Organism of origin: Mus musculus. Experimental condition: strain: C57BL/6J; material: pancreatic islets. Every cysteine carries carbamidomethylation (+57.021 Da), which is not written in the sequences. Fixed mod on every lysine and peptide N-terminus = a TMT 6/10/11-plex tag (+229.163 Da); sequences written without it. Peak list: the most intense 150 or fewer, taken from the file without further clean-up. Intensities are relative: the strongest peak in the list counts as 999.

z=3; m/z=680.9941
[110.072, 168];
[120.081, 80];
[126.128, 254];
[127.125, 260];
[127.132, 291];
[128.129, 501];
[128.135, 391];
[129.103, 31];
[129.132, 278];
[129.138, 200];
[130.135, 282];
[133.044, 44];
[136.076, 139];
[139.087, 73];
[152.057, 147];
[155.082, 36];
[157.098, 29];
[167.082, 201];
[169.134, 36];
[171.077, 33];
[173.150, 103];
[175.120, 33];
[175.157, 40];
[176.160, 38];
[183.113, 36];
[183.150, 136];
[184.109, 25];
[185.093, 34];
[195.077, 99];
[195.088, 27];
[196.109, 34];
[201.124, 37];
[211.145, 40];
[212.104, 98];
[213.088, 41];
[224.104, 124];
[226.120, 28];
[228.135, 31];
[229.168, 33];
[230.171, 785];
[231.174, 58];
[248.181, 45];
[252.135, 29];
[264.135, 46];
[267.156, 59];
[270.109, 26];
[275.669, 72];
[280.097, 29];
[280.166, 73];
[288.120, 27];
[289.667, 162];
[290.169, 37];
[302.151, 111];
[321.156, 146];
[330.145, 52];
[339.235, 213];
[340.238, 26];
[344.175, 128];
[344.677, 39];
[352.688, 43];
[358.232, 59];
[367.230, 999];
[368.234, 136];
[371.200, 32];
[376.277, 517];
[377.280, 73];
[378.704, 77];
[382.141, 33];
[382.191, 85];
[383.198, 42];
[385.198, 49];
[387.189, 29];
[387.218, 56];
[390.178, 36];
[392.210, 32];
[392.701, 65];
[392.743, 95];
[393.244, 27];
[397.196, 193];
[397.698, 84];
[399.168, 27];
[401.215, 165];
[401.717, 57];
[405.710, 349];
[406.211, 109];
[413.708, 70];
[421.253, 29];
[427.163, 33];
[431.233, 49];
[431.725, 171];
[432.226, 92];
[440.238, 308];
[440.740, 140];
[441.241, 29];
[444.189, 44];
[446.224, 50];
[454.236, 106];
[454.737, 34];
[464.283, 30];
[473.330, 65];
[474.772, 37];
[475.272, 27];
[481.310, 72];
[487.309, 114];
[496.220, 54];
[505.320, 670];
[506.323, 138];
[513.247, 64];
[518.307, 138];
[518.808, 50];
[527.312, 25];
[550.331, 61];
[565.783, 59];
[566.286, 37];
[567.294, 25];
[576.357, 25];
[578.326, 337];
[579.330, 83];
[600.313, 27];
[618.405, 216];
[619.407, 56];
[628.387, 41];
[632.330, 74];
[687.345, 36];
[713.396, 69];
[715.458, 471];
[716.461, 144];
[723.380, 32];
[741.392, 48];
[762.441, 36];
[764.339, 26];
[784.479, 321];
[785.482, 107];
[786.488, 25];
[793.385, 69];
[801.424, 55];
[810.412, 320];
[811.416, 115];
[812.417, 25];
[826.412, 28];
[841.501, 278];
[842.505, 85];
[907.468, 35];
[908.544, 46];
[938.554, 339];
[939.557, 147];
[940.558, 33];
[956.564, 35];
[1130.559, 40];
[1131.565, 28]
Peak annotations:
376.277 → y1
505.320 → y2
618.405 → y3
715.458 → y4
358.232 → y4^2
367.230 → b1
464.283 → b2
578.326 → b3
289.667 → b3^2
741.392 → b4
371.200 → b4^2
487.309 → y2-18
784.479 → y5-98
392.743 → y5-98^2
841.501 → y6-98
421.253 → y6-98^2
938.554 → y7-98
518.307 → y8-98^2
723.380 → b4-18
810.412 → b5-98
405.710 → b5-98^2
907.468 → b6-98
454.236 → b6-98^2
339.235 → a1
550.331 → a3
713.396 → a4
155.082 → internal PG
183.150 → internal PI-28
184.109 → internal PN-28
211.145 → internal PI
212.104 → internal PN
252.135 → internal PPG
110.072 → immonium H
136.076 → immonium Y
230.171 → intact tag
126.128 → reporter ion
127.125 → reporter ion
127.132 → reporter ion
128.129 → reporter ion
128.135 → reporter ion
129.132 → reporter ion
129.138 → reporter ion
130.135 → reporter ion
231.174 → intact tag+i
290.169 → b3^2+i
340.238 → a1+i
368.234 → b1+i
377.280 → y1+i
393.244 → y5-98^2+i
406.211 → b5-98^2+i
454.737 → b6-98^2+i
506.323 → y2+i
518.808 → y8-98^2+i
579.330 → b3+i
619.407 → y3+i
716.461 → y4+i
785.482 → y5-98+i
786.488 → y5-98+2i
811.416 → b5-98+i
812.417 → b5-98+2i
842.505 → y6-98+i
939.557 → y7-98+i
940.558 → y7-98+2i
Match: HPNYS[+79.9663]PPGS[+79.9663]PIEK [very strong]
PTMs: phosphorylation on S5 and phosphorylation on S9
Molecular formula: C80[13C]8H137N19[15N]2O30P2
Monoisotopic mass: 2039.9525 Da
Precursor error: +3.9 ppm
Intensity explained: 68%
Cleavages seen: 8 of 12
Observed mass: 2039.960 Da
Order taken from the database: S5-S9